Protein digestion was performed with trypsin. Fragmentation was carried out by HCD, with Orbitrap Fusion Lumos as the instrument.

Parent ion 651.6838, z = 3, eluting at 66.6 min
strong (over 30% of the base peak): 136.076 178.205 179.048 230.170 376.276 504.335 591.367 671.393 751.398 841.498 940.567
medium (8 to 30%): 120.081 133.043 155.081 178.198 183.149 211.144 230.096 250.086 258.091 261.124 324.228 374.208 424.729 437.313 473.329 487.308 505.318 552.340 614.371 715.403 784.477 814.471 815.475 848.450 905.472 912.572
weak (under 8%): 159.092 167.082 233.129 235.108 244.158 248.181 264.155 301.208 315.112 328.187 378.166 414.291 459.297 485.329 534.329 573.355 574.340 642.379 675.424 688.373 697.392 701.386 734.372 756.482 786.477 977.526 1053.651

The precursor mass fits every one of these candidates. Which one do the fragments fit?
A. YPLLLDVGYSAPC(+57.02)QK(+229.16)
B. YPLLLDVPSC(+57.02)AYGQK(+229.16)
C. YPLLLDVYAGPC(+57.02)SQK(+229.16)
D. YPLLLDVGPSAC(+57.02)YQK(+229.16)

C

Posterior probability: 99%
Labelled peaks: y1+ +K(+229.16) 376.28 | y2+ +Q 504.34 | y3+ +S 591.37 | y4+ +C(+57.02) 751.40 | y5+ +P 848.45 | y5++ 424.73 | y6+ +G 905.47 | b2+ +YP 261.12 | b3+ +L 374.21 | b6+ +LLD 715.40 | b7+ +V 814.47 | b8+ +Y 977.53 | y2-NH3+ 487.31 | y2-NH3++ 244.16 | y3-H2O+ 573.36 | y3-NH3+ 574.34 | y4-NH3+ 734.37 | b6-H2O+ 697.39 | a2+ 233.13 | a7+ 786.48 | int(GP) 155.08 | int(PL-CO) 183.15 | int(PL) 211.14 | int(PC(+57.02)-CO) 230.10 | int(YA) 235.11 | int(PC(+57.02)) 258.09 | int(GPC(+57.02)) 315.11 | int(PLL) 324.23 | int(LDV) 328.19 | int(DVY) 378.17 | int(PLLL) 437.31 | int(PLLLD) 552.34 | immonium C(cam) 133.04 | immonium Y 136.08 | cleaved tag 230.17 | b7+ 13C 815.48